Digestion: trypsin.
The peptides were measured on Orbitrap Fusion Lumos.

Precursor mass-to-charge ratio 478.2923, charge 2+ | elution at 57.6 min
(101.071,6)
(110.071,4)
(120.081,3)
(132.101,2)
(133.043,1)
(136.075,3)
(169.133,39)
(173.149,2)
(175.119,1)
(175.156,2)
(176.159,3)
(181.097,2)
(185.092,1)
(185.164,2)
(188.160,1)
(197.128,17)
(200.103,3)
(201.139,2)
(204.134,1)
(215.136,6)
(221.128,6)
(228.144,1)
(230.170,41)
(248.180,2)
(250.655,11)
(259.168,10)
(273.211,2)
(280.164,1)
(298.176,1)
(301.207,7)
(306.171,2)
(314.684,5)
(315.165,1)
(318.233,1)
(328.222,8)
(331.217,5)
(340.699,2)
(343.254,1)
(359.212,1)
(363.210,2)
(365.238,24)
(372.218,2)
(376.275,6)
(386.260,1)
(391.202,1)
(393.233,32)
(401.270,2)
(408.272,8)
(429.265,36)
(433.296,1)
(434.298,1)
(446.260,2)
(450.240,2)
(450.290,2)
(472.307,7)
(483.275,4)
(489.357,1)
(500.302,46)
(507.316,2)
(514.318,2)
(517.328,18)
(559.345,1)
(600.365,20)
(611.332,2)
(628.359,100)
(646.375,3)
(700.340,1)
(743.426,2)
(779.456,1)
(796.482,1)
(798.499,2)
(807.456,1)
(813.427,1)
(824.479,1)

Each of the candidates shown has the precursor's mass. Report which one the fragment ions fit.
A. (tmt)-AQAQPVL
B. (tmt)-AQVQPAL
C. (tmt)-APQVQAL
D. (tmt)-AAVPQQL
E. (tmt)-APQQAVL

It is A, (tmt)-AQAQPVL.

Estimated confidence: probable, 90%
Interpreted peaks:
y1 132.101
y3 328.222
b1 301.207
b2 429.265
b3 500.302
b4 628.359
b6 824.479
b3-NH3 483.275
b4-NH3 611.332
b6-NH3 807.456
a1 273.211
a2 401.270
a3 472.307
a4 600.365
a6 796.482
imm. Q 101.071
whole tag 230.170